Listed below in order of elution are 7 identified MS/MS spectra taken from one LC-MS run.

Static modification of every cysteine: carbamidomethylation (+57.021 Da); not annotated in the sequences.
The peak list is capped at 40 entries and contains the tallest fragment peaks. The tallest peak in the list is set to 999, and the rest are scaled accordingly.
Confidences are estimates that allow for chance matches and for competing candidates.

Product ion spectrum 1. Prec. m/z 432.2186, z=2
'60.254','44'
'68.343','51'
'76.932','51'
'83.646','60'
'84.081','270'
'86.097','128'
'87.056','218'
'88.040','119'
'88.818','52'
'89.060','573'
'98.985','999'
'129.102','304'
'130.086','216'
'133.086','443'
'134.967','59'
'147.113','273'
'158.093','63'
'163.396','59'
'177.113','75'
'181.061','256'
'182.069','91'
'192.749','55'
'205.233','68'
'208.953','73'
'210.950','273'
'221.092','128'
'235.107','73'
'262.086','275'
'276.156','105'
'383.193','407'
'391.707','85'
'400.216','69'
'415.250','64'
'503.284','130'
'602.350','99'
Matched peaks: 84.081 [K-NH3 immonium]; 86.097 [L/I immonium]; 87.056 [a1]; 129.102 [y1-H2O]; 130.086 [y1-NH3]; 147.113 [y1]; 262.086 [b2]; 276.156 [y2]; 503.284 [y4]; 602.350 [y5]
Best candidate: NM(+15.99)VNLEK 0.98
PTMs: oxidation on M2
Calculated mass: 862.4219 Da
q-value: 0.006

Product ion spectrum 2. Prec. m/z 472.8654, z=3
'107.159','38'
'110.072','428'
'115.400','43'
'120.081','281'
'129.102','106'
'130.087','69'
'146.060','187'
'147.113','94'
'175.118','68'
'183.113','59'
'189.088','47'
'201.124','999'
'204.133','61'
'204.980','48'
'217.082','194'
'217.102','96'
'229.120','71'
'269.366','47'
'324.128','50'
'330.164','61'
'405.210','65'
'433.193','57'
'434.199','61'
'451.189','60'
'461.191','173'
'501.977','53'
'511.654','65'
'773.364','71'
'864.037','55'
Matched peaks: 129.102 [y1-H2O]; 130.087 [y1-NH3]; 147.113 [y1]; 201.124 [a2]; 229.120 [b2]; 330.164 [b3]; 451.189 [y7(2+)]
Best candidate: DLTDAGM(+15.99)M(+15.99)DCKK 0.90
PTMs: oxidation on M7 and oxidation on M8
Calculated mass: 1415.5731 Da
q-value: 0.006
Protein: Elongation factor Ts (tsf, P55975)

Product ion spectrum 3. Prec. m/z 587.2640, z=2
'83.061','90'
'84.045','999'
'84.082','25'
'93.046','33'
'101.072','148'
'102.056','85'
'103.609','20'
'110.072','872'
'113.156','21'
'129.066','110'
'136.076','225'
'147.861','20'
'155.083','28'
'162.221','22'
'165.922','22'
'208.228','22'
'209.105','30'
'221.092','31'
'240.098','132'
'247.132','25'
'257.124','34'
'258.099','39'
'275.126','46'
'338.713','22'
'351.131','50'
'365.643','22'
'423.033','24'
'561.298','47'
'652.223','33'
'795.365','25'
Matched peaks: 84.045 [E-H2O immonium]; 102.056 [E immonium]; 136.076 [Y immonium]; 221.092 [b2]; 561.298 [y5]; 795.365 [y7]
Best candidate: YGGTSM(+15.99)GSIER 0.90
PTMs: oxidation on M6
Calculated mass: 1172.5132 Da
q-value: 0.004
Protein: Aspartokinase (lysC, O25827)

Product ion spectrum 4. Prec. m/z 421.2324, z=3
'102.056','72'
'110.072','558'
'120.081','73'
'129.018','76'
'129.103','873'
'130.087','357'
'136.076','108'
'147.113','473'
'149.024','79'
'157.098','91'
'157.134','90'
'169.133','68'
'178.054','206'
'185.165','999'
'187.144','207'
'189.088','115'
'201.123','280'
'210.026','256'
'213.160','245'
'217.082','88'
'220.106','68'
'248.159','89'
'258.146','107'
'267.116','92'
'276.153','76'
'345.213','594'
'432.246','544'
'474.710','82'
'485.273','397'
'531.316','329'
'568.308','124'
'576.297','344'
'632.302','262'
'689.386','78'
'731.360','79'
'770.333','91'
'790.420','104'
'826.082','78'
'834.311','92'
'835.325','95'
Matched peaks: 129.103 [y1-H2O]; 130.087 [y1-NH3]; 147.113 [y1]; 248.159 [y2]; 345.213 [y3]; 432.246 [y4]; 485.273 [b5]; 531.316 [y5]; 568.308 [b6-CH4SO]; 632.302 [b6]
Best candidate: KLGADM(+15.99)VVSPTK 0.99
PTMs: oxidation on M6
Calculated mass: 1260.6748 Da
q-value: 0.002

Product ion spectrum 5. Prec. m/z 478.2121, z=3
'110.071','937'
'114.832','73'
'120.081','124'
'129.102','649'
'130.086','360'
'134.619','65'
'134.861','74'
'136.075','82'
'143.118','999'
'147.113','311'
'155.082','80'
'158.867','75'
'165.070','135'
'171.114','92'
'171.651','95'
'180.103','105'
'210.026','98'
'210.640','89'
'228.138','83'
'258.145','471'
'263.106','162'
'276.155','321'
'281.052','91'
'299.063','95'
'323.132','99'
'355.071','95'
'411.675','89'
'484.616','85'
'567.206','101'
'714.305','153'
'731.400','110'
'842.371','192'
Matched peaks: 110.071 [H immonium]; 129.102 [y1-H2O]; 130.086 [y1-NH3]; 143.118 [a2]; 147.113 [y1]; 171.114 [b2]; 258.145 [y2-H2O]; 276.155 [y2]; 714.305 [y6]; 842.371 [y8]
Best candidate: GLM(+15.99)CIGAHADDEK 0.90
PTMs: oxidation on M3
Calculated mass: 1431.6123 Da
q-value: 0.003

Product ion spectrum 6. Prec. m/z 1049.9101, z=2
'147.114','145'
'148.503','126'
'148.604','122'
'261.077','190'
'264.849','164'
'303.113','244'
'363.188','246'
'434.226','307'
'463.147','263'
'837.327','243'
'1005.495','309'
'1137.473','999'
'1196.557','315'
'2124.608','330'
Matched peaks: 147.114 [y1]; 303.113 [b3]; 363.188 [y3]; 434.226 [y4]; 463.147 [b4]; 1137.473 [y10]
Best candidate: ACACNEQQGEEMQEASEK 0.90
PTMs: only the fixed ones
Calculated mass: 2097.8038 Da
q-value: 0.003
Protein: Protein GrpE (grpE, A0AAE7DTC8)

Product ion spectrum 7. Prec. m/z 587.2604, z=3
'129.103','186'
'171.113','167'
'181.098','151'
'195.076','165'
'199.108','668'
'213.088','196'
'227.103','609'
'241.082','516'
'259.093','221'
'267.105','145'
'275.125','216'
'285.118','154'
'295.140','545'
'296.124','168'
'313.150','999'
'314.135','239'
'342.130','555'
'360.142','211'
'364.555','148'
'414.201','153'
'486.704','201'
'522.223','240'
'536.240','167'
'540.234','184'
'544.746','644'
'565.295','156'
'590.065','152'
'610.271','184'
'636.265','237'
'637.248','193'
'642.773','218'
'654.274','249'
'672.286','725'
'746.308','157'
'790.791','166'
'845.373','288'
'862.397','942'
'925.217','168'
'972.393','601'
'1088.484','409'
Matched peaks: 171.113 [int TP-CO]; 181.098 [int TP-H2O]; 199.108 [int TP]; 227.103 [int PE]; 241.082 [b2-H2O]; 259.093 [b2]; 295.140 [int PTN-H2O]; 296.124 [int PES-H2O]; 313.150 [int PTN]; 314.135 [int PES]; 342.130 [b3-H2O]; 360.142 [b3]; 414.201 [int TPTN]; 536.240 [y10-NH3(2+)]; 540.234 [b5-H2O]; 544.746 [y10(2+)]; 654.274 [b6-H2O]; 672.286 [b6]; 845.373 [y8-NH3]; 862.397 [y8]; 1088.484 [y10]
Best candidate: EETPTNPESNKGDENV 0.90
PTMs: none
Calculated mass: 1758.7544 Da
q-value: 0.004
Protein: NADH-quinone oxidoreductase subunit I (nuoI, O25858)

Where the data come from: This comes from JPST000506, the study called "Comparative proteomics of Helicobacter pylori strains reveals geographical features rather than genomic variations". Experimental condition: organism: Helicobacter pylori. Enzymatic digestion was performed using trypsin.